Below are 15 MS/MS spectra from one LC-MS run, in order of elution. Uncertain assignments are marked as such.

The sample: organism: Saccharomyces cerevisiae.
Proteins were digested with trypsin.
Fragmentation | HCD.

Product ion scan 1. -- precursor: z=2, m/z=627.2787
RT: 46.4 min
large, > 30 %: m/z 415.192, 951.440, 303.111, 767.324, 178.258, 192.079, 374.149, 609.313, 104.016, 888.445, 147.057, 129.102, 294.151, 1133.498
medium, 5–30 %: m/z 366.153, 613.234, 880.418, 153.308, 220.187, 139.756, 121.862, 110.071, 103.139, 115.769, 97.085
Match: C[+71.0371]QALTENEM[+15.9949]K (strong)
Peaks accounted for: y1-H2O 129.10, a1 147.06, y2 294.15, b2 303.11, b3 374.15, y6 767.32, y7 880.42, y8 951.44

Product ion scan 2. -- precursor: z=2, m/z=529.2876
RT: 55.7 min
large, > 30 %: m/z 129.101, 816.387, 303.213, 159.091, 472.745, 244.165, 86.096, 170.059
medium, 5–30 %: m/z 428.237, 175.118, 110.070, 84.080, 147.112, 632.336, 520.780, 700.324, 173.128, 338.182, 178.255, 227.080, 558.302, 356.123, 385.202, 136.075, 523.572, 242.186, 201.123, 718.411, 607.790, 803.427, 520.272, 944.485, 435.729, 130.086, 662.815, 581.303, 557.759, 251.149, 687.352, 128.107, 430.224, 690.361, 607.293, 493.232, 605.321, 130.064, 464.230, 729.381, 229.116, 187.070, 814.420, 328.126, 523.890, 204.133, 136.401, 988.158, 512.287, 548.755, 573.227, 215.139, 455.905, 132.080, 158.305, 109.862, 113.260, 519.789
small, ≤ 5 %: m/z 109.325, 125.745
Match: IKEEWQPK (very strong)
Mods: none
Peaks accounted for: imm(K-NH3) 84.08, imm(L/I) 86.10, y1-H2O 129.10, y1-NH3 130.09, y1 147.11, imm(W) 159.09, b2 242.19, y2 244.17, y7-NH3^2 464.23, y7^2 472.75, y4 558.30, int EEWQ 573.23, y5 687.35, y6 816.39, y7 944.49

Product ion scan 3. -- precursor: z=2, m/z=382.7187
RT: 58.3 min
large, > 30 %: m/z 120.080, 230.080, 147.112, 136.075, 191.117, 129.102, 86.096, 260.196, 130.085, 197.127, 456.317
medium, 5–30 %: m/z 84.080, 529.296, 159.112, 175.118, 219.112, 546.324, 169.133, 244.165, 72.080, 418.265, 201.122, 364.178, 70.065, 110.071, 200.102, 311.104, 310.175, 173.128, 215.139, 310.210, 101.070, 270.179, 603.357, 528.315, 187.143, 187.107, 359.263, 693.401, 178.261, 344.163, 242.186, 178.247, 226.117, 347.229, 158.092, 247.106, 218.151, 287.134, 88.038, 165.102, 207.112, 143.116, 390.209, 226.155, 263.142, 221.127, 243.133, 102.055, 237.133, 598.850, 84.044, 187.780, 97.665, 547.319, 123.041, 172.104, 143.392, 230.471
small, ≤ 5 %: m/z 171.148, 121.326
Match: AFQASIK (very strong)
Mods: none
Peaks accounted for: imm(Q-NH3) 84.04, imm(K-NH3) 84.08, imm(L/I) 86.10, imm(Q) 101.07, imm(F) 120.08, y1-H2O 129.10, y1-NH3 130.09, y1 147.11, a2 191.12, y4-NH3^2 201.12, b2 219.11, y2-H2O 242.19, y2 260.20, int QAS 287.13, y3 347.23, y4 418.27, y5-H2O 528.32, y5-NH3 529.30, y5 546.32, y6 693.40

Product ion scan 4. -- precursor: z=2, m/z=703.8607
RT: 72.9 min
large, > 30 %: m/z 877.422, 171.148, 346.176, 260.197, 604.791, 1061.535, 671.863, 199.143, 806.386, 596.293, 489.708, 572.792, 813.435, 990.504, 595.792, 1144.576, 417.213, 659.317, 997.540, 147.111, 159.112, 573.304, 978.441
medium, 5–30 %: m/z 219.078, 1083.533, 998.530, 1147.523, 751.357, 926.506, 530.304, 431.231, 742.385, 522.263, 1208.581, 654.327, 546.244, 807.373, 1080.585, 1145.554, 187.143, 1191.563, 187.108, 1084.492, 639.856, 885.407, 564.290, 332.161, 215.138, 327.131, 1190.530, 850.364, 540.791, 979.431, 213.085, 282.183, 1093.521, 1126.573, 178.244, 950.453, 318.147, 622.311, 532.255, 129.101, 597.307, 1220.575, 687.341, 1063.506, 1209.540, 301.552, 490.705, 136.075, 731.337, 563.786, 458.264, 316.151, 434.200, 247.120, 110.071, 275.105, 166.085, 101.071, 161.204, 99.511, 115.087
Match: VVM(ox)ALAFHM(ox)DIK (very strong)
Mods: oxidation on M3 and oxidation on M9
Peaks accounted for: imm(H) 110.07, y1-H2O 129.10, y1 147.11, a2 171.15, b2 199.14, int M(ox)A 219.08, y2 260.20, int VM(ox)A 318.15, int M(ox)AL 332.16, b3 346.18, b4 417.21, int VM(ox)AL 431.23, y4 522.26, b5 530.30, y10-CH4SO^2 572.79, y10-H2O^2 595.79, y10-H2O^2 M+1 596.29, y10^2 604.79, y11^2 654.33, y5 659.32, precursor-CH4SO^2 671.86, y6-CH4SO 742.39, y6 806.39, y7 877.42, y8-CH4SO 926.51, y8 990.50, y9-CH4SO 997.54, y9 1061.54, b10-CH4SO 1083.53, y10-CH4SO 1144.58, b10 1147.52, y10-NH3 1191.56, y10 1208.58

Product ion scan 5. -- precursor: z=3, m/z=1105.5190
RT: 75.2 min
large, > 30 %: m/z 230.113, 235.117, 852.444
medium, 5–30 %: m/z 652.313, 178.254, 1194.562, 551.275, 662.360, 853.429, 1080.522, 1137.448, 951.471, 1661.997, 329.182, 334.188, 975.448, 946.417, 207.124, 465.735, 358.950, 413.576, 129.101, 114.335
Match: TQVPHVYTM[+15.9949]SPTKEEM[+15.9949]TQNEVSITC[+71.0371]MVK (strong)
Peaks accounted for: y1-H2O 129.10, int PH-CO 207.12, b2 230.11, int PH 235.12, b3 329.18, int VPH 334.19, y4 551.28, y5 652.31, b6 662.36, y7 852.44, b16^2 946.42, y9 1080.52, y10 1194.56

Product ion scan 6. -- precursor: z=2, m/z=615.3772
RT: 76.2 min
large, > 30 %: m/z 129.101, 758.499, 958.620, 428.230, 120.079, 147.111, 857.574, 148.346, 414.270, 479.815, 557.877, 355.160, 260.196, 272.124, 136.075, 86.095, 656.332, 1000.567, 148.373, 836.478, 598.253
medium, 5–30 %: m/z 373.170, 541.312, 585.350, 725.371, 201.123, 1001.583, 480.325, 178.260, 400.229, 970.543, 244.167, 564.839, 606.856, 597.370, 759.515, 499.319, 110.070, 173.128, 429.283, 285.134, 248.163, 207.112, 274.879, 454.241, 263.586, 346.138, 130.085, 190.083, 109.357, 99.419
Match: DGVTVAKSIVLK (strong)
Mods: none
Peaks accounted for: imm(L/I) 86.10, y1-H2O 129.10, y1-NH3 130.09, y1 147.11, y2 260.20, b3 272.12, b4-H2O 355.16, b4 373.17, y8^2 429.28, y9^2 479.82, precursor-NH3^2 606.86, y7 758.50, y8 857.57, y9 958.62, b10 970.54

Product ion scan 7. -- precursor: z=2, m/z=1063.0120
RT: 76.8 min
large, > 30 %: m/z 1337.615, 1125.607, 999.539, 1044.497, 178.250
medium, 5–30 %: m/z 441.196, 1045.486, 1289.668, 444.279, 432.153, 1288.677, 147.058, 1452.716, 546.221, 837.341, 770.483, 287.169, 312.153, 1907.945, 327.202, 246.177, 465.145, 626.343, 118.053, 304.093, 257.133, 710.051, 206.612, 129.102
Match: [+42.0106]-SIC[+71.0371]EQYYPEEPTKPTVK (strong)
Peaks accounted for: y1-H2O 129.10, y2 246.18, int PTK 327.20, int C[+71.0371]EQ 432.15, y4 444.28, b4 546.22, y7 770.48, b6 837.34, y10 1125.61, y11 1288.68

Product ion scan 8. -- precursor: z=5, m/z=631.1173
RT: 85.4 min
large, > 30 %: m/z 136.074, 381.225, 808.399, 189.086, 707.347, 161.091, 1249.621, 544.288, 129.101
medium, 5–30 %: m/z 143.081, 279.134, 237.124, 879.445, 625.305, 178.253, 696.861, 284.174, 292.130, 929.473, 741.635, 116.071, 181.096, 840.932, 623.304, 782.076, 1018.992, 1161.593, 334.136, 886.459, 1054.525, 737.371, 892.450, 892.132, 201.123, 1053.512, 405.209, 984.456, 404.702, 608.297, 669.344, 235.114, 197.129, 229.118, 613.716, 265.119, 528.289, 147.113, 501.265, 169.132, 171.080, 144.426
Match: STYQESLHGISEDLTLKPVSSATYYPHK (strong)
Mods: none
Peaks accounted for: y1-H2O 129.10, imm(Y) 136.07, y1 147.11, a2 161.09, int PV-CO 169.13, b2 189.09, int PV 197.13, int SL 201.12, int DL 229.12, int TY-CO 237.12, int TY 265.12, y2 284.17, int YQ 292.13, b3-H2O 334.14, y3 381.23, y6^2 404.70, y4 544.29, y27^5 613.72, y11^2 625.31, y5 707.35, y6 808.40, y7 879.45, y9 1053.51, y11 1249.62

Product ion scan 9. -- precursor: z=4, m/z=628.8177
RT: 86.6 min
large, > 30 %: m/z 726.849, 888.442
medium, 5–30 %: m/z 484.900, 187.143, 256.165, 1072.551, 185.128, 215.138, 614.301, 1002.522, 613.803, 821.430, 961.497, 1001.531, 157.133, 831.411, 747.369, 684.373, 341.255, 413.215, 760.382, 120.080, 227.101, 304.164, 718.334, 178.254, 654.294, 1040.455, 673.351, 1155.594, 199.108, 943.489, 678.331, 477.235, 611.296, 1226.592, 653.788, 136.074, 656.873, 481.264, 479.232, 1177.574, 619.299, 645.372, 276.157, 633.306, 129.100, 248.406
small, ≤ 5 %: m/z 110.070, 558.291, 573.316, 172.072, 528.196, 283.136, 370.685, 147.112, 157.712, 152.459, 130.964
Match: TLFDITVNGVPEAGNYHASIHEK (very strong)
Mods: none
Peaks accounted for: imm(H) 110.07, imm(F) 120.08, imm(Y) 136.07, y1 147.11, int NG 172.07, a2 187.14, b2 215.14, y2 276.16, y3 413.22, b4 477.24, y13^3 484.90, y11^2 613.80, y11^2 M+1 614.30, b6-H2O 673.35, y12^2 678.33, y6 684.37, y13-NH3^2 718.33, y13^2 726.85, y7 821.43, b9-H2O 943.49, b9 961.50, y11 1226.59

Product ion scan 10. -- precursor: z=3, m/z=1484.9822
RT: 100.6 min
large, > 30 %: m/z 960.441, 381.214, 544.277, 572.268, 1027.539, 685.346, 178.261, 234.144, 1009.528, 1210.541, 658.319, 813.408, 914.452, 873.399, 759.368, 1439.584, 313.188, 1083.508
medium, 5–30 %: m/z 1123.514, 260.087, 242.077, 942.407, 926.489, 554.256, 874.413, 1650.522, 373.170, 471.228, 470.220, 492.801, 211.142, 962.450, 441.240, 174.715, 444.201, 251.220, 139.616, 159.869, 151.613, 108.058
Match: GSDLQAIQLTPISGDYSTYVM(ox)ADNNNNDNDSYSNTNYFSK (strong)
Mods: oxidation on M21
Peaks accounted for: int PI 211.14, y2 234.14, b3-H2O 242.08, b3 260.09, int LQA 313.19, b4 373.17, y3 381.21, int PISGD 470.22, y4 544.28, b6-H2O 554.26, b6 572.27, y5 658.32, b7 685.35, y6 759.37, b8 813.41, y7 873.40, b9 926.49, y8 960.44, b10-H2O 1009.53, b10 1027.54, y9 1123.51, y10 1210.54, y12 1439.58

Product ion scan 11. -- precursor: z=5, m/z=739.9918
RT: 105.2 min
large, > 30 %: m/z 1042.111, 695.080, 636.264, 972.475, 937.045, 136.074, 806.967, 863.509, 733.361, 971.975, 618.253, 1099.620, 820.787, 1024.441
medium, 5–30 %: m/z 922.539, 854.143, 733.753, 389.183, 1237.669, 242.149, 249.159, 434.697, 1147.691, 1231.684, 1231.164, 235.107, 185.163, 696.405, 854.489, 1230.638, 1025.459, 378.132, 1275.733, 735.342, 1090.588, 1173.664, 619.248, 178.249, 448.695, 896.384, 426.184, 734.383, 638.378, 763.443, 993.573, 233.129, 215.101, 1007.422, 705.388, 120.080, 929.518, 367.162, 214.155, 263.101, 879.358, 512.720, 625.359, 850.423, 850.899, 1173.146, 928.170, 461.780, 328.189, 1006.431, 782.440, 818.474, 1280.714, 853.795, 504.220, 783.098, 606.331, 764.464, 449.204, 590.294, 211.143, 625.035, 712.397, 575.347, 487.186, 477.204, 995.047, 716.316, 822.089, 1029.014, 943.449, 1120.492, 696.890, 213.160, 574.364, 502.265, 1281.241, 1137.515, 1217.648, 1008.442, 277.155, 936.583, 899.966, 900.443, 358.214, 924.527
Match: QEYTNPYQLVDFDPLFISHLGAPKPLHVSLTR (very strong)
Mods: none
Peaks accounted for: imm(F) 120.08, imm(Y) 136.07, int LV-CO 185.16, int PL 211.14, int LV 213.16, int QL-CO 214.16, int VD 215.10, int DF-CO 235.11, int QL 242.15, int DF 263.10, int PLF 358.21, int PYQ 389.18, y8^2 461.78, int PYQL 502.27, y5 575.35, b5-H2O 618.25, b5-NH3 619.25, y17^3 625.04, b5 636.26, y12^2 638.38, y19^3 695.08, y6 712.40, y14^2 763.44, y21^3 782.44, y15^2 806.97, y22^3 820.79, y23^3 853.80, y16-H2O^2 854.49, y16^2 863.51, b7-NH3 879.36, b7 896.38, y8 922.54, y17^2 937.05, y18^2 993.57, b8-H2O 1006.43, b8-NH3 1007.42, b8 1024.44, y19^2 1042.11, y20^2 1099.62, b9-NH3 1120.49, b9 1137.52, y10 1147.69, y21^2 1173.15, y12 1275.73

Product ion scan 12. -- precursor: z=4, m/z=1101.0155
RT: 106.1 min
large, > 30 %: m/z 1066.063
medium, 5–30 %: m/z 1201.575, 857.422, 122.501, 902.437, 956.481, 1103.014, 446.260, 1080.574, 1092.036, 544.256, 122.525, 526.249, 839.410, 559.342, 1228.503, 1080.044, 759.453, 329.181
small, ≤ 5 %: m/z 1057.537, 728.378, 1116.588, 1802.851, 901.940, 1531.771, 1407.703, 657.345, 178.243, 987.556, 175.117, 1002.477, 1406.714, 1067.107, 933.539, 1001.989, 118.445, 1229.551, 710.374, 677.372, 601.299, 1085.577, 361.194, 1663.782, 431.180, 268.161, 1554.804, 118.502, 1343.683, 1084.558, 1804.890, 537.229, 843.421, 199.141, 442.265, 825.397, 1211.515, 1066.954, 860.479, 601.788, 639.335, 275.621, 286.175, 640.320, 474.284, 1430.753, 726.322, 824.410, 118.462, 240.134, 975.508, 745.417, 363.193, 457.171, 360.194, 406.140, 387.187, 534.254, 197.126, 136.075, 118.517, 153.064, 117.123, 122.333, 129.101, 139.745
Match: ETVHESNSGWTPVYVTDNLATM(ox)SIQYM(ox)LPEDDSAIIWR (weak)
Peaks accounted for: imm(Y) 136.08, y1 175.12, y2 361.19, y3 474.28, y9-NH3^2 544.26, y10^2 601.30, y7-NH3 843.42, y7 860.48, y8 975.51, y10 1201.58, b11-NH3 1211.52, b11 1228.50, y31^2 1802.85

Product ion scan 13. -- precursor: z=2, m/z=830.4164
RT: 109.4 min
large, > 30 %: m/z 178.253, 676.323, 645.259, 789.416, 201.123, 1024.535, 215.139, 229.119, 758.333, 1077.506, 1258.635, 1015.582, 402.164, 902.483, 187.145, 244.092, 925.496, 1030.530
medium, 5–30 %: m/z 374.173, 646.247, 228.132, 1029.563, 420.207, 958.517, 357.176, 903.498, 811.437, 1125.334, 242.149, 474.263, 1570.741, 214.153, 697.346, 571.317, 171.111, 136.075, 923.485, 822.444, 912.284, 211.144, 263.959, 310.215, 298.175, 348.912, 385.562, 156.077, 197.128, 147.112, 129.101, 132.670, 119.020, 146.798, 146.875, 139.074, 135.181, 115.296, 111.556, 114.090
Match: (ac)-MDINELIIGAQSADK (very strong)
Mods: acetylation on the N-terminus
Peaks accounted for: y1-H2O 129.10, y1 147.11, int IGA 242.15, int INE 357.18, a3 374.17, b3 402.16, y4 420.21, b5 645.26, y7 676.32, b6 758.33, y8 789.42, y9 902.48, y10 1015.58

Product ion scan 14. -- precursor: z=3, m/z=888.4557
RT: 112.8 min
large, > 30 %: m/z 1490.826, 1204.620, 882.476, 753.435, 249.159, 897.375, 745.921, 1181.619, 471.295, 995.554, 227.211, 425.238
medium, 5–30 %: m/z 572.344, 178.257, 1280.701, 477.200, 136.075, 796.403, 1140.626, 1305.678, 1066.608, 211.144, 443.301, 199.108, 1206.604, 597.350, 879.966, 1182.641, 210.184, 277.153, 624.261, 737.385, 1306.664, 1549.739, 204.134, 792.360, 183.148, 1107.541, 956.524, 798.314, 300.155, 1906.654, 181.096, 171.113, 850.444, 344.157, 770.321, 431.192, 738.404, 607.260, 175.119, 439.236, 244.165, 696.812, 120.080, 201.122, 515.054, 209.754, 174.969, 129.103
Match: IYPTYDFC[+71.0371]VPIVDAIEGVTHALR (strong)
Peaks accounted for: imm(F) 120.08, imm(Y) 136.08, y1 175.12, a2 249.16, b2 277.15, int DAI 300.16, int PIVD 425.24, int PTYD 477.20, y5 597.35, int PTYDF 624.26, y14^2 745.92, y7 753.44, y21^3 796.40, int PTYDFC[+71.0371] 798.31, y8 882.48, y9 995.55, y10 1066.61, y11 1181.62, y12 1280.70, y14 1490.83

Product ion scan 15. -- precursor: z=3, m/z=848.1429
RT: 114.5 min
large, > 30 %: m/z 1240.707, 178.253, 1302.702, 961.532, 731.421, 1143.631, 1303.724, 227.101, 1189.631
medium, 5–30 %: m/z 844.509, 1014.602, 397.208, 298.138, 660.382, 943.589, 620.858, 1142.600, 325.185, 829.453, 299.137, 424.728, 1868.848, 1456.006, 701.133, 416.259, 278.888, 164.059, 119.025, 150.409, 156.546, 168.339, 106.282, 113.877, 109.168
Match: KGDTVAIYLPMIPEAVIAMLAVAR (strong)
Mods: none
Peaks accounted for: int PE 227.10, int PEA 298.14, int PEAV 397.21, y4 416.26, b8^2 424.73, y12^2 620.86, y6 660.38, y7 731.42, y8 844.51, y9 943.59, b9 961.53, y10 1014.60, b11 1189.63, y12 1240.71, b12 1302.70